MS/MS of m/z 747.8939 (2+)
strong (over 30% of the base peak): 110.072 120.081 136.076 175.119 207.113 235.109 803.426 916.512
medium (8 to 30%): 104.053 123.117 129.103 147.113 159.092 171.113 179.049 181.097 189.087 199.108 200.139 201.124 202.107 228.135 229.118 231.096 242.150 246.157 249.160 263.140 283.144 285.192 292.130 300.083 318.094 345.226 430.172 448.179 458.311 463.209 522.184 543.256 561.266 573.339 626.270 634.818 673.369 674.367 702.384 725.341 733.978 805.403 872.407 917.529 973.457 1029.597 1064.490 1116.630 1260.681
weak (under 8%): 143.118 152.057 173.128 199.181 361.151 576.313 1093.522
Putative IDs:
  SFGSSLITEDIVAR (confidence 0.99)
Modifications: none | Formula: C65H107N17O23 | Error: +0.5 ppm | Explained intensity: 49% | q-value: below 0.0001 | Protein: Tryptophan--tRNA ligase, cytoplasmic (TrpRS, D8LNT5) | Location: 236-249 | Taxon: Ectocarpus siliculosus | Observed mass: 1493.773 Da | Order not fixed by the main ion series: S1-F2
Fragment annotation: 175.119 y1 | 246.157 y2 | 345.226 y3 | 458.311 y4 | 573.339 y5 | 702.384 y6 | 803.426 y7 | 916.512 y8 | 1029.597 y9 | 1116.630 y10 | 1260.681 y12 | 235.109 b2 | 292.130 b3 | 361.151 b4-H2O | 448.179 b5-H2O | 561.266 b6-H2O | 207.113 a2 | 143.118 internal-VA-CO | 171.113 internal-VA | 173.128 internal-SL-CO | 201.124 internal-SL | 229.118 internal-DI | 231.096 internal-TE | 120.081 imm. F

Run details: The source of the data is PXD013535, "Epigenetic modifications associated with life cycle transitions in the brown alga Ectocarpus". Source organism: Ectocarpus siliculosus. Sample details: strain: Ec32; material: histones from isolated nuclei; extract: acid-extracted histones, SDS-PAGE gel band, protease digest. Digest: trypsin. For these measurements the instrument was Q Exactive HF-X and fragmentation was done by HCD.